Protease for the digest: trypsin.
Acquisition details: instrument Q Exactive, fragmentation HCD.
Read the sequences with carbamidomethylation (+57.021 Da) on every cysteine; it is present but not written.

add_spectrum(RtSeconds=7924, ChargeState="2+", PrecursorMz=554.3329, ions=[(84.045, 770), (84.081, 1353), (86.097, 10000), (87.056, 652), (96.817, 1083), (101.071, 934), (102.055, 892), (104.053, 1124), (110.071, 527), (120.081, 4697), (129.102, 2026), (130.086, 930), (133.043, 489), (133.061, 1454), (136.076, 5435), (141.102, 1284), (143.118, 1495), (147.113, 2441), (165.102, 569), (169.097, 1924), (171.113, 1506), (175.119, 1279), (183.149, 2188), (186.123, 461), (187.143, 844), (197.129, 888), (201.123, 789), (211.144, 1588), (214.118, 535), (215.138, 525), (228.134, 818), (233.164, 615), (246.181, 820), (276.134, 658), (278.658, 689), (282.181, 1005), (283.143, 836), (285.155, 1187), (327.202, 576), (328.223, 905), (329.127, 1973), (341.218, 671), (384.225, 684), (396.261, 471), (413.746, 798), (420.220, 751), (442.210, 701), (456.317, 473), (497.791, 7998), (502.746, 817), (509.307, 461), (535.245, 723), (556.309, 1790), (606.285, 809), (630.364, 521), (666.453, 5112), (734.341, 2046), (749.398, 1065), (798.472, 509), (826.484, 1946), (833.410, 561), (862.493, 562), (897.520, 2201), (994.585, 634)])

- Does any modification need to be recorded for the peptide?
  None.

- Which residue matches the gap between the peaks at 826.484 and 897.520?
  The gap amounts to 71.036; the matching residue is alanine (A) at residue mass 71.037.

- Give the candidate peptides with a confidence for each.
  LPACPPLLVK (very high, 99%)

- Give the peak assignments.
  {"immonium K-NH3": 84.08, "immonium L/I": 86.10, "y1-H2O": 129.10, "y1-NH3": 130.09, "immonium C(cam)": 133.04, "int(PA-CO)": 141.10, "y1": 147.11, "int(PA)": 169.10, "a2": 183.15, "b2": 211.14, "y2": 246.18, "b3": 282.18, "int(PAC)": 329.13, "y7++": 413.75, "b4": 442.21, "y9++": 497.79, "y6": 666.45, "b7": 749.40, "y7": 826.48, "y8": 897.52}

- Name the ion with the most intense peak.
  What appears at m/z 86.097 is immonium L/I, namely the immonium ion of leucine or isoleucine.

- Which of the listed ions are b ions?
  b2, b3, b4 and b7.